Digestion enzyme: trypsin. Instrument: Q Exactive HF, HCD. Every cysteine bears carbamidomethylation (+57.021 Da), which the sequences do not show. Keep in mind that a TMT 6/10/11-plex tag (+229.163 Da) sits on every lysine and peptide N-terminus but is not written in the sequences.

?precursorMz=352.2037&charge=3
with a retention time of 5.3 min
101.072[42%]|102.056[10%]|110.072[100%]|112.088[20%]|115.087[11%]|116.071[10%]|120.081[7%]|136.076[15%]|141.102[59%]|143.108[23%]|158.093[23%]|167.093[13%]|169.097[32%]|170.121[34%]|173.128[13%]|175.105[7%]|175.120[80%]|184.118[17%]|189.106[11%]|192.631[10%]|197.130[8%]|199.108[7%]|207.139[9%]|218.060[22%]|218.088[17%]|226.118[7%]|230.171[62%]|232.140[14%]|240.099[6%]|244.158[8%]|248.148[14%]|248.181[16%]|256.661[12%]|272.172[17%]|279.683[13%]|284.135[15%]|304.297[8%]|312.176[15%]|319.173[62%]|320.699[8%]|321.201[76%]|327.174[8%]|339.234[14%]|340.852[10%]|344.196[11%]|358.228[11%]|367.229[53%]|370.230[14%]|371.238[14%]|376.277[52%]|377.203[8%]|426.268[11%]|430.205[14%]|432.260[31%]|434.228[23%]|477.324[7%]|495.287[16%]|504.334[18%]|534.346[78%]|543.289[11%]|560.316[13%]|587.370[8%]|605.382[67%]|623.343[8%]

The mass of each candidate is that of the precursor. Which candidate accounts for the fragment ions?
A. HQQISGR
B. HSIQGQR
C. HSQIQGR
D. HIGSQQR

Option A.

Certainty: very high
Annotated peaks:
- y1, 175.120
- y2, 232.140
- y3, 319.173
- y4, 432.260
- y5, 560.316
- b1, 367.229
- b1(2+), 184.118
- b2, 495.287
- b2(2+), 248.148
- b3, 623.343
- b3(2+), 312.176
- y1-NH3, 158.093
- y5-NH3, 543.289
- a1, 339.234
- Q immonium, 101.072
- H immonium, 110.072
- R-NH3 immonium, 112.088
- tag ion, 230.171